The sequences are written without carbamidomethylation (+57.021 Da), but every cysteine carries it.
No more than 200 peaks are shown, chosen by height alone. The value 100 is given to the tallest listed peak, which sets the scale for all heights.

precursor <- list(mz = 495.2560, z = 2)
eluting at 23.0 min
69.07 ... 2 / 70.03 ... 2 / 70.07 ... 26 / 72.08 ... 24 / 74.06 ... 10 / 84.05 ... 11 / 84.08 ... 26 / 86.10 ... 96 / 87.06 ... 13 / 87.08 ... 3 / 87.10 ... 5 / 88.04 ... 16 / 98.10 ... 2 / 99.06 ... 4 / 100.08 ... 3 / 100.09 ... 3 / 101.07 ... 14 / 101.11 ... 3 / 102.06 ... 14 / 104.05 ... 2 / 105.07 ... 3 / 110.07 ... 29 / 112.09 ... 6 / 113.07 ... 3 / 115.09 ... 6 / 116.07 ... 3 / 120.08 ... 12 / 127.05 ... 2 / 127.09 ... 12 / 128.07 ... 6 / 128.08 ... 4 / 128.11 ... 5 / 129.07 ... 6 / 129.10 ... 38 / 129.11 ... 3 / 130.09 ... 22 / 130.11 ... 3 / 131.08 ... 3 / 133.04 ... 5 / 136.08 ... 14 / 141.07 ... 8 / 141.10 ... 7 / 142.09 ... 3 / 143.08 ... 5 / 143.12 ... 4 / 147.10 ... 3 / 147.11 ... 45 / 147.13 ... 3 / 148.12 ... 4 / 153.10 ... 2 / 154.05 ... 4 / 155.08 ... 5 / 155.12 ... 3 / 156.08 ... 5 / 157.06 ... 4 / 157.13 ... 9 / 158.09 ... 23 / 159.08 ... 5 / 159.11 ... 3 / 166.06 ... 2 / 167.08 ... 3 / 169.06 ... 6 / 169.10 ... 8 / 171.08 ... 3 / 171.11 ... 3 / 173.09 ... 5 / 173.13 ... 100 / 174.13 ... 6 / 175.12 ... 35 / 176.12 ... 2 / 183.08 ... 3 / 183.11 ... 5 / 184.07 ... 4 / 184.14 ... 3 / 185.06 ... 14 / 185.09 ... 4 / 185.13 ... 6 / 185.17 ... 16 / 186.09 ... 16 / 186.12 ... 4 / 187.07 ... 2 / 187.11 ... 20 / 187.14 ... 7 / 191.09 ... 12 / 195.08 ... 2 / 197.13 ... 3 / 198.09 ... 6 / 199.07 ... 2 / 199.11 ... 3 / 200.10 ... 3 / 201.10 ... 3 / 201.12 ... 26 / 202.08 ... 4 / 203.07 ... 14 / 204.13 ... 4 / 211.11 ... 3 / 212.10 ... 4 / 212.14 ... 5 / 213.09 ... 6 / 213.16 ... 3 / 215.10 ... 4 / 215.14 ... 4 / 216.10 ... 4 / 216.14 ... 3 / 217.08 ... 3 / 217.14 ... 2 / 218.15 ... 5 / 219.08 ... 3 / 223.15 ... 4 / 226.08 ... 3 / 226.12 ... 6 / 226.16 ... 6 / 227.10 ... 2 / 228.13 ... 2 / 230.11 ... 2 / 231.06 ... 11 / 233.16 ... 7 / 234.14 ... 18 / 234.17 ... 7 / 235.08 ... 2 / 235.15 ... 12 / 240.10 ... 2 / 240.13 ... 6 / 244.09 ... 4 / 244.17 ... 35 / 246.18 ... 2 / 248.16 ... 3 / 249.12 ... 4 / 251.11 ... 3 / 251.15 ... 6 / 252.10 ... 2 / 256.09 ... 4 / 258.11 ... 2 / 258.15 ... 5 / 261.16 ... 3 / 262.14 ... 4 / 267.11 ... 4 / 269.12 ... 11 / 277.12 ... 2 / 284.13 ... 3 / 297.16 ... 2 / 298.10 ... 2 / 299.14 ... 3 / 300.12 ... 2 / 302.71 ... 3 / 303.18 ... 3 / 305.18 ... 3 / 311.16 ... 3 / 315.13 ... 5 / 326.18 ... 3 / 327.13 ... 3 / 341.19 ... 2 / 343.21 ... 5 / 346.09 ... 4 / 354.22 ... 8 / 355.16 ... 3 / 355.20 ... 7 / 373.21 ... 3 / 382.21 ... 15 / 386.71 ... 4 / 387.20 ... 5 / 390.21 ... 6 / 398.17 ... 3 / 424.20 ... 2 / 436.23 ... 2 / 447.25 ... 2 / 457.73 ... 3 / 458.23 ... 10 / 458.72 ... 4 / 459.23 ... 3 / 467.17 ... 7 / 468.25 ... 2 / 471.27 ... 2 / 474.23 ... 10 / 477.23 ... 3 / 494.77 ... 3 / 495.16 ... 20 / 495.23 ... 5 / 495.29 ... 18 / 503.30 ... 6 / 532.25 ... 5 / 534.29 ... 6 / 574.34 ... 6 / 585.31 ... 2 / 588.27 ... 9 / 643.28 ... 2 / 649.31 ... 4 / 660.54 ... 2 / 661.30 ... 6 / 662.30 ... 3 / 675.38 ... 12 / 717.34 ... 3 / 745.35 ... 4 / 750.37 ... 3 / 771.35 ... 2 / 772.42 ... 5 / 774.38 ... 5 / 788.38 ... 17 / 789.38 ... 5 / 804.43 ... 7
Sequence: NAETAISQR, likely, 80%
Neutral mass: 988.497 Da
What each peak is: 74.06 is immonium T, 84.05 is immonium E-H2O, 86.10 is immonium L/I, 87.06 is a1+, 87.10 is immonium L/I M+1, 101.07 is immonium Q, 102.06 is immonium E, 112.09 is immonium R-NH3, 129.11 is immonium R, 158.09 is a2+, 169.06 is b2-NH3+, 175.12 is y1+, 176.12 is y1+ M+1, 186.09 is b2+, 298.10 is b3-NH3+, 303.18 is y2+, 315.13 is b3+, 390.21 is y3+, 398.17 is b4-H2O+, 503.30 is y4+, 574.34 is y5+, 675.38 is y6+, 804.43 is y7+

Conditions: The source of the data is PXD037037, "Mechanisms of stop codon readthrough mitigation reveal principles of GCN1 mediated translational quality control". The study covers Caenorhabditis elegans and Homo sapiens. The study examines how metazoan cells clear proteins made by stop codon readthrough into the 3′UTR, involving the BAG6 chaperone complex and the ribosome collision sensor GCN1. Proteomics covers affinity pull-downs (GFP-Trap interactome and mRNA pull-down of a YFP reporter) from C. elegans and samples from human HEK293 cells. For digestion, trypsin was used. Acquisition details: instrument Q Exactive HF, fragmentation HCD.